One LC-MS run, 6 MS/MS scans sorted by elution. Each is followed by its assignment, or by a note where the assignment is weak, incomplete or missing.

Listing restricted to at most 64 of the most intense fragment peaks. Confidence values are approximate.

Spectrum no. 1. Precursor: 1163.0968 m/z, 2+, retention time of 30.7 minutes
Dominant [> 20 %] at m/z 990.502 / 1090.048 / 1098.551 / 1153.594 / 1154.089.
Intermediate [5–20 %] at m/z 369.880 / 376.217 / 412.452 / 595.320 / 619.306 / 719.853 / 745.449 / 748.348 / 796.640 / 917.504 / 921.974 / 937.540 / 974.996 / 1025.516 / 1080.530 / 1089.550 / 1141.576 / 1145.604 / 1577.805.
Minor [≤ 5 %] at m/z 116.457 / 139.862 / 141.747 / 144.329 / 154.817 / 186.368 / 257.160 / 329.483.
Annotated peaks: 376.217: y3 +TQK, 619.306: y5 +NE, 748.348: y6 +E, 921.974: y16(2+), 990.502: y17(2+) +H, 1098.551: y19(2+) +SE, 595.320: b5, 937.540: b8 +SVR, 974.996: b17(2+), 1025.516: b18(2+) +T, 1089.550: b19(2+) +Q, 257.160: y2-H2O, 1090.048: y19-NH3(2+), 1145.604: b10-NH3, 1080.530: b19-H2O(2+), 1153.594: parent-H2O(2+), 1154.089: parent-NH3(2+)
Sequence: KSEHLSVRPQTALEENETQK via the M+1 peak (prob. 90%)
Calculated mass: 2323.1768 Da
Matched intensity: 79%
Precursor neutral mass: 2324.179 Da (M+1 peak)

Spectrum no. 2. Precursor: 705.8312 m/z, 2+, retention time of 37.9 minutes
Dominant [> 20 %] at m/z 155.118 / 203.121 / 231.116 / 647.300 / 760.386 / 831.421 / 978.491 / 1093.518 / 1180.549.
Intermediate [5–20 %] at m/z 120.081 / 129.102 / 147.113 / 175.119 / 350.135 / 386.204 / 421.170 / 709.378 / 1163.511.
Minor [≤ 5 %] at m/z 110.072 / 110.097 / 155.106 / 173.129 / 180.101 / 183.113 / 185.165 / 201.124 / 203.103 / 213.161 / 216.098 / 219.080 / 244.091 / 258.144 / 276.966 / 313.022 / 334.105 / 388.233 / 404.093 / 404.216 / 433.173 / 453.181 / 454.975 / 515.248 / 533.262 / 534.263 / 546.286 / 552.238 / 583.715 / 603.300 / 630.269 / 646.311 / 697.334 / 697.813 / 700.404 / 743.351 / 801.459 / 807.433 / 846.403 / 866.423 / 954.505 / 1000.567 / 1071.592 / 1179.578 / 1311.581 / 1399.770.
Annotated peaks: 147.113: y1 +K, 404.216: y3 +EQ, 533.262: y4 +Q(deam), 647.300: y5 +N, 760.386: y6 +I, 831.421: y7 +A, 978.491: y8 +F, 1093.518: y9 +D, 1180.549: y10 +S, 1311.581: y11 +M, 231.116: b2 +VM, 433.173: b4 +SD, 129.102: y1-H2O, 258.144: y2-NH3, 386.204: y3-H2O, 515.248: y4-H2O, 630.269: y5-NH3, 743.351: y6-NH3, 1163.511: y10-NH3, 203.121: a2, 216.098: int. NQ(deam)-CO, 219.080: int. MS, 244.091: int. NQ(deam), 334.105: int. MSD, 350.135: int. SDF, 421.170: int. SDFA, 120.081: Imm-F
Sequence: VMSDFAINQ(deam)EQK (prob. 95%)
Calculated mass: 1409.6497 Da
Matched intensity: 71%
Precursor neutral mass: 1409.648 Da

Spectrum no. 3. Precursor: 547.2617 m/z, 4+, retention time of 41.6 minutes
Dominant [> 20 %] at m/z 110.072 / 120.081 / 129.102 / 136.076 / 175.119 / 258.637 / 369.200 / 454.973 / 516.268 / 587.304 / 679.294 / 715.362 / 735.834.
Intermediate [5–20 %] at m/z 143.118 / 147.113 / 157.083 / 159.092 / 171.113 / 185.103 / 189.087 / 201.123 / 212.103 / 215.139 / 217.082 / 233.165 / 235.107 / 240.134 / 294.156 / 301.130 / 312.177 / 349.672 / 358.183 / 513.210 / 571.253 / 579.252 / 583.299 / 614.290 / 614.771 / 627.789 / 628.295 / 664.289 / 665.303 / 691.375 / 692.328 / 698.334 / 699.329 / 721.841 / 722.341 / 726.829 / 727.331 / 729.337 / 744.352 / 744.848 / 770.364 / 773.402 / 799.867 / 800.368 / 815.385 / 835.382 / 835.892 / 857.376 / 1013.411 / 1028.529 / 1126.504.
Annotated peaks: 175.119: y1 +R, 312.177: y2 +H, 369.200: y3 +G, 185.103: y3(2+), 516.268: y4 +F, 258.637: y4(2+), 587.304: y5 +A, 294.156: y5(2+), 715.362: y6 +Q, 358.183: y6(2+), 1028.529: y9 +AEI, 583.299: y10(2+) +H, 722.341: y12(2+) +DY, 815.385: y13(2+) +W, 614.290: y15(3+) +PN, 217.082: b2 +SE, 857.376: b7, 579.252: b9(2+) +YH, 614.771: b10(2+) +A, 679.294: b11(2+) +E, 735.834: b12(2+) +I, 799.867: b13(2+) +Q, 835.382: b14(2+) +A, 698.334: y6-NH3, 349.672: y6-NH3(2+), 726.829: b12-H2O(2+), 189.087: a2, 212.103: int. PN, 301.130: int. NW, 513.210: int. PNWD, 110.072: Imm-H, 120.081: Imm-F, 136.076: Imm-Y, 159.092: Imm-W, 727.331: b12-H2O(2+) M+1, 800.368: b13(2+) M+1, 835.892: b14(2+) M+1
Sequence: SEKPNWDYHAEIQAFGHR via the M+1 peak (prob. 90%)
Calculated mass: 2184.0137 Da
Matched intensity: 71%
Precursor neutral mass: 2185.018 Da (M+1 peak)

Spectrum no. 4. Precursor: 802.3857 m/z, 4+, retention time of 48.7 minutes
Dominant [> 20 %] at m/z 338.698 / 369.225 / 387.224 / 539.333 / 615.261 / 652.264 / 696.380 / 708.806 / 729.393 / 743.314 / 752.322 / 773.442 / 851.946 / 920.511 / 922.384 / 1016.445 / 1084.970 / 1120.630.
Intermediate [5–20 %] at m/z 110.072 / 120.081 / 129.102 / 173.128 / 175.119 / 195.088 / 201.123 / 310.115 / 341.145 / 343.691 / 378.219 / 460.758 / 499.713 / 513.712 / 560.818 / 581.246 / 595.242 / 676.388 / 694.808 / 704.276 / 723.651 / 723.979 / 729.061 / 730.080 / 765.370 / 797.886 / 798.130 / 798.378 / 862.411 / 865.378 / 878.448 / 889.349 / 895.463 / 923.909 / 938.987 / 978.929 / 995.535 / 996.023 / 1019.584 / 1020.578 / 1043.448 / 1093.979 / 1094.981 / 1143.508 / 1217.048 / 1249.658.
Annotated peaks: 175.119: y1 +R, 369.225: y3 +PP, 539.333: y5 +GL, 676.388: y6 +H, 338.698: y6(2+), 773.442: y7 +P, 387.224: y7(2+), 920.511: y8 +F, 460.758: y8(2+), 1019.584: y9 +V, 1120.630: y10 +T, 560.818: y10(2+), 1249.658: y11 +E, 851.946: y15(2+), 895.463: y16(2+) +S, 195.088: b2 +HG, 310.115: b3 +D, 704.276: b6 +QHE, 889.349: b8 +GQ, 513.712: b9(2+) +H, 595.242: b10(2+) +Y, 652.264: b11(2+) +N, 708.806: b12(2+) +I, 752.322: b13(2+) +S, 922.384: b16(2+) +PQD, 615.261: b16(3+), 978.929: b17(2+) +L, 1043.448: b18(2+) +E, 1093.979: b19(2+) +T, 1143.508: b20(2+) +V, 1217.048: b21(2+) +F, 743.314: b13-H2O(2+), 1084.970: b19-H2O(2+), 797.886: parent-NH3(4+), 173.128: int. IS-CO, 201.123: int. IS, 341.145: int. PQD, 110.072: Imm-H, 120.081: Imm-F, 798.130: parent-NH3(4+) M+1, 798.378: parent-NH3(4+) M+2
Sequence: HGDQHEGQHYNISPQDLETVFPHGLPPR via the M+1 peak (prob. 90%)
Calculated mass: 3204.5126 Da
Matched intensity: 72%
Precursor neutral mass: 3205.514 Da (M+1 peak)

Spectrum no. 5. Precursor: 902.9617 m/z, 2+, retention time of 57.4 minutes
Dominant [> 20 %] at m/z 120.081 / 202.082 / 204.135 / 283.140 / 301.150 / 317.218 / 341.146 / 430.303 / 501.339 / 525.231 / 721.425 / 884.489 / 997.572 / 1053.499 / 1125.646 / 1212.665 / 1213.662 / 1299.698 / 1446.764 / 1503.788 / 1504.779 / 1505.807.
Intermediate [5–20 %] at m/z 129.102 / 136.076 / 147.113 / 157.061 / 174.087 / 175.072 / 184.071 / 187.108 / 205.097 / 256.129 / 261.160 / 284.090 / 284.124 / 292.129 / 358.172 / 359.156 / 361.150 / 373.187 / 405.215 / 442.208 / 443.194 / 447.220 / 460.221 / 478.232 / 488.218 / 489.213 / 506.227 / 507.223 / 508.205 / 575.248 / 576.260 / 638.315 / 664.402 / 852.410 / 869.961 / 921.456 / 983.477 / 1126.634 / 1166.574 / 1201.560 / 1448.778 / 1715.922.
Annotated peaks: 147.113: y1 +K, 204.135: y2 +G, 317.218: y3 +L, 430.303: y4 +L, 501.339: y5 +A, 664.402: y6 +Y, 721.425: y7 +G, 884.489: y8 +Y, 997.572: y9 +L, 1212.665: y11 +SQ, 1299.698: y12 +S, 1446.764: y13 +F, 1503.788: y14 +G, 202.082: b2 +NS, 301.150: b3 +V, 358.172: b4 +G, 129.102: y1-H2O, 187.108: y2-NH3, 184.071: b2-H2O, 283.140: b3-H2O, 284.124: b3-NH3, 341.146: b4-NH3, 488.218: b5-NH3, 575.248: b6-NH3, 174.087: a2, 157.061: int. SS-H2O, 175.072: int. SS, 205.097: int. GF, 292.129: int. GFS, 405.215: int. QLY, 120.081: Imm-F, 136.076: Imm-Y, 1213.662: y11 M+1, 1504.779: y14 M+1
Sequence: NSVGFSSQLYGYALLGK via the M+1 peak (prob. 90%)
Calculated mass: 1802.9203 Da
Matched intensity: 76%
Precursor neutral mass: 1803.909 Da (M+1 peak)

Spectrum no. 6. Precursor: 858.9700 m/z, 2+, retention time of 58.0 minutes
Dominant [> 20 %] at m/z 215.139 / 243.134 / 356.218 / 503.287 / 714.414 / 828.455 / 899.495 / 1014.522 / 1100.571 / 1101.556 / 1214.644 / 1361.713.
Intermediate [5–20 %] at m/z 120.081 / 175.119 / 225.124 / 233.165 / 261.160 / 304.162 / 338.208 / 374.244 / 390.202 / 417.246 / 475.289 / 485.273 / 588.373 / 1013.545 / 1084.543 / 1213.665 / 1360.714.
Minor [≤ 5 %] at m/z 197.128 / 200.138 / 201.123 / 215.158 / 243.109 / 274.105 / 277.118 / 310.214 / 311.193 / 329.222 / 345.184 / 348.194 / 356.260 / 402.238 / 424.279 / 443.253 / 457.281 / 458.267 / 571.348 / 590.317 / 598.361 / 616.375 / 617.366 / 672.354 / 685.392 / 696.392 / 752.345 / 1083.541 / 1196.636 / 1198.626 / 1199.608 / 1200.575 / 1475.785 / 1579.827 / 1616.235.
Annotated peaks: 175.119: y1 +R, 304.162: y2 +E, 417.246: y3 +L, 617.366: y5 +SL, 714.414: y6 +P, 828.455: y7 +N, 899.495: y8 +A, 1014.522: y9 +N(deam), 1101.556: y10 +S, 1214.644: y11 +L, 1361.713: y12 +F, 243.134: b2 +EL, 356.218: b3 +L, 503.287: b4 +F, 616.375: b5 +L, 1100.571: b10, 1196.636: y11-H2O, 672.354: y12-H2O(2+), 225.124: b2-H2O, 338.208: b3-H2O, 485.273: b4-H2O, 598.361: b5-H2O, 685.392: b6-H2O, 1083.541: b10-NH3, 215.139: a2, 475.289: a4, 588.373: a5, 201.123: int. LS, 233.165: int. LF-CO, 261.160: int. LF, 274.105: int. SN(deam)A, 348.194: int. FLS, 374.244: int. LLF, 443.253: int. SLLE, 120.081: Imm-F, 1084.543: b10-NH3 M+1
Sequence: ELLFLSN(deam)ANPSLLER (prob. 75%); or ELLFLSNANPSLLER via the M+1 peak (prob. 15%)
A deamidated peptide is hard to tell from a heavier isotope of the unmodified one.
Precursor neutral mass: 1715.925 Da

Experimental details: Sampled organism(s): Homo sapiens. The peptides come from proteins digested with trypsin. Fragmentation mode: HCD.